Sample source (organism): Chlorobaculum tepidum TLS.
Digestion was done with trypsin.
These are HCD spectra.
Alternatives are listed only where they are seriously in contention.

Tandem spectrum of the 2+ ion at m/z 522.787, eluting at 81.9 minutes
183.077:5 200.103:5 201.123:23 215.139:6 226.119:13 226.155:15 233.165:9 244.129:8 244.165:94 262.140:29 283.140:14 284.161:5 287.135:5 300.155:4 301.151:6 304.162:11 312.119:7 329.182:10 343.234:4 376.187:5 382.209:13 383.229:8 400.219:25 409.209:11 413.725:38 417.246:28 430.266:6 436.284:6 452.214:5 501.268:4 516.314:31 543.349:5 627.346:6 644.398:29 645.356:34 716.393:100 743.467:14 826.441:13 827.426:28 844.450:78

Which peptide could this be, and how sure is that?
SLQAEVLER - 0.99

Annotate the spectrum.
716.39  y6
844.45  y7
413.73  y7-H2O²⁺
645.36  y5
516.31  y4
417.25  y3
827.43  y7-NH3
400.22  b4
201.12  b2
826.44  y7-H2O
382.21  b4-H2O
304.16  y2
329.18  b3
627.35  y5-H2O
200.10  int(QA)
287.14  y2-NH3
300.16  int(AEV)

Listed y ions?
y2, y3, y4, y5, y6 and y7.

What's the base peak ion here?
The peak at m/z 716.393 comes from y6, that is, the last 6 residues (AEVLER), charge 1+.